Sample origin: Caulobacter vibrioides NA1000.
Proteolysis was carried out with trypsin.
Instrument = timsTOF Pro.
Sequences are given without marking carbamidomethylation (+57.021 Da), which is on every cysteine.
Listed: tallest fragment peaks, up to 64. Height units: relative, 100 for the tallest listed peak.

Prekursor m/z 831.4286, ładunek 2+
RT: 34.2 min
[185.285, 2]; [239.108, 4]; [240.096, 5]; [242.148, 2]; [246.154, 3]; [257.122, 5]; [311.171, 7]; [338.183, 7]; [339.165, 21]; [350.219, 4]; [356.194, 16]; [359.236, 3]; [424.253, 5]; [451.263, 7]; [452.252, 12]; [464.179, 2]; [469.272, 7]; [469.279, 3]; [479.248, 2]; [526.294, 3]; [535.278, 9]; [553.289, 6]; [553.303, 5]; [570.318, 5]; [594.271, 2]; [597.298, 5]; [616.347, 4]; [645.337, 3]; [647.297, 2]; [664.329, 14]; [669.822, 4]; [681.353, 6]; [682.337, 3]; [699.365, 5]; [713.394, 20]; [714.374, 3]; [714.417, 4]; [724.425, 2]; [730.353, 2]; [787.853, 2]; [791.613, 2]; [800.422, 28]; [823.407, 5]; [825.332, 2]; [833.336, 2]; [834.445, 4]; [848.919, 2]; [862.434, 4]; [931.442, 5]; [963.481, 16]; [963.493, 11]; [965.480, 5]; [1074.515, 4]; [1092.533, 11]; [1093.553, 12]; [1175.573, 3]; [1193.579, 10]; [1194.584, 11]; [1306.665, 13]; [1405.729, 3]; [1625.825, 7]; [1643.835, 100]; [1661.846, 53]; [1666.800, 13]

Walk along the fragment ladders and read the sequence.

Given a precursor m/z of 831.4286 and a charge of 2+, the neutral mass equals 1660.843 Da.

Reading from the C-terminal end, the y series starts at water plus a proton (19.018):
y2 246.154: +227.136 = a gap that could be A + R, or L/I + N, or Q + V
y3 359.236: +113.082 = L/I
y5 616.347: +257.111 = a gap that could be A + W, or E + Q
y6 713.394: +97.047 = P
y7 800.422: +87.028 = S
y8 963.493: +163.071 = Y
y9 1092.533: +129.040 = E
y10 1193.579: +101.046 = T
y11 1306.665: +113.086 = L/I
y12 1405.729: +99.064 = V
Whole peptide (MH+) minus the last y ion: 256.12 = possibly Q + Q

b series from the N-terminal end, starting value H+ (1.007):
b2 257.122: +256.115 = possibly Q + Q
b3 356.194: +99.072 = V
b4 469.279: +113.085 = L/I
b5 570.318: +101.039 = T
b6 699.365: +129.047 = E
b7 862.434: +163.069 = Y

From these steps alone: [gap 256.115]VLTEYSP[gap 257.111]L[gap 227.136]. I and L are not distinguished.

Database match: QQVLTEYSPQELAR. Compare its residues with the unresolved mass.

256.115: QQ, 256.117 by calculation
257.111: QE, 257.101 by calculation
227.136: AR, 227.138 by calculation
Whole peptide: calculated 1660.842 Da, measured 1660.843.

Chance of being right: 99%
Assigned peaks:
| m/z | ion |
|---|---|
| 240.10 | b2-NH3 |
| 246.15 | y2 |
| 257.12 | b2 |
| 338.18 | b3-H2O |
| 339.17 | b3-NH3 |
| 356.19 | b3 |
| 359.24 | y3 |
| 451.26 | b4-H2O |
| 452.25 | b4-NH3 |
| 469.28 | b4 |
| 553.30 | b5-NH3 |
| 570.32 | b5 |
| 597.30 | y10 2+ |
| 616.35 | y5 |
| 681.35 | b6-H2O |
| 682.34 | b6-NH3 |
| 699.37 | b6 |
| 713.39 | y6 |
| 800.42 | y7 |
| 862.43 | b7 |
| 931.44 | b8-H2O |
| 963.49 | y8 |
| 1074.52 | y9-H2O |
| 1092.53 | y9 |
| 1175.57 | y10-H2O |
| 1193.58 | y10 |
| 1194.58 | y10 isotope |
| 1306.67 | y11 |
| 1405.73 | y12 |
| 1661.85 | p |